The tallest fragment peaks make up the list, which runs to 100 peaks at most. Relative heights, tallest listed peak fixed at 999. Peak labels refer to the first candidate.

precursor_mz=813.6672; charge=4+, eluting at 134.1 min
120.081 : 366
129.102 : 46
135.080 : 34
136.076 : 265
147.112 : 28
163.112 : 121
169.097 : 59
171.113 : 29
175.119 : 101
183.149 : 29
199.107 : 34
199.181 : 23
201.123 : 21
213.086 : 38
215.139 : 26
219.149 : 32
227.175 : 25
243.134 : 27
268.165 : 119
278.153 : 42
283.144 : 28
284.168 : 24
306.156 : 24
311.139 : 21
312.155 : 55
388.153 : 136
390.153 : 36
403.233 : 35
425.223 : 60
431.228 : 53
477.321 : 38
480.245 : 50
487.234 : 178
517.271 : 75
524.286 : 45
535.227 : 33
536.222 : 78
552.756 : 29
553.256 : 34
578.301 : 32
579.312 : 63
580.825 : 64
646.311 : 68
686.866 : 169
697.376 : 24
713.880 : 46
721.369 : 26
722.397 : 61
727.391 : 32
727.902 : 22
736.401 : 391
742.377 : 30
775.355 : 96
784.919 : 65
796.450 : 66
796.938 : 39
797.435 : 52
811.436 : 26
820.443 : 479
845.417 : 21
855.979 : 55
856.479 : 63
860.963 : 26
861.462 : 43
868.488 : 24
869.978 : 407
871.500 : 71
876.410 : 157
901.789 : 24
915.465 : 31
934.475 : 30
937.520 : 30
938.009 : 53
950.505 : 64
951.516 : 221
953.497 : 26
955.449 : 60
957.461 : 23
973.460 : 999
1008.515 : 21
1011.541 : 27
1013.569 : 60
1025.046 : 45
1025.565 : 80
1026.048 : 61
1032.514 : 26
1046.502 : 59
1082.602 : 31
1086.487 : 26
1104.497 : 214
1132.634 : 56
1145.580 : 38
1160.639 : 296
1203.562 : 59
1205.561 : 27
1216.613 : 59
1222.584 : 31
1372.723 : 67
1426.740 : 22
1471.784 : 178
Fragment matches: {"120.081": "immonium F", "136.076": "immonium Y", "169.097": "internal PA", "171.113": "internal AV", "175.119": "y(1)", "199.107": "internal PT", "199.181": "a(2)", "213.086": "internal DP", "227.175": "b(2)", "268.165": "internal VPA", "283.144": "internal YF-28", "311.139": "internal YF", "312.155": "internal PDV", "403.233": "y(3)", "431.228": "internal PAVY", "477.321": "b(4)", "480.245": "internal PDVPA", "487.234": "y(8)^2+", "517.271": "y(4)", "524.286": "b(9)^2+", "552.756": "y(9)^2+", "553.256": "y(9)^2+ 13C", "578.301": "internal PAVYF", "579.312": "internal PDVPAV", "580.825": "b(10)^2+", "646.311": "y(5)", "686.866": "b(12)^2+", "727.391": "b(13)-18^2+", "736.401": "b(13)^2+", "775.355": "y(6)", "784.919": "b(14)^2+", "811.436": "b(15)-18^2+", "820.443": "b(15)^2+", "860.963": "b(16)-18^2+", "861.462": "b(16)-17^2+", "869.978": "b(16)^2+", "876.410": "y(7)", "950.505": "b(8)", "951.516": "b(17)^2+", "955.449": "y(8)-18", "973.460": "y(8)", "1025.046": "b(18)^2+", "1046.502": "y(18)^2+", "1086.487": "y(9)-18", "1104.497": "y(9)", "1160.639": "b(10)", "1203.562": "y(10)", "1372.723": "b(12)", "1471.784": "b(13)"}
Rank 1: LLLHSDRDPIPDVPAVYFVMPTEENIDR (confidence 0.99)
PTMs: none
Calculated mass: 3250.6332 Da
Matched intensity: 74%
Bonds covered: 20 of 27
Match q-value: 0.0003
Organism: Homo sapiens
Measured neutral mass: 3250.640 Da
Residues the ladder does not order: L3-H4, S5-D8, P11-D12, I26-D27

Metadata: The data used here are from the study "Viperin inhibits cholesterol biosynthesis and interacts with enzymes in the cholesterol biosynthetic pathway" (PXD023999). Sampled organism(s): Homo sapiens. Recorded for this sample: strain: HEK293T; material: cells; genotype: 3x-FLAG-viperin overexpression; treatment: anti-FLAG pull-down; extract: anti-FLAG immunoprecipitation. Enzymatic digestion was performed using trypsin. The measurements used Orbitrap Fusion as the mass spectrometer and HCD for fragmentation.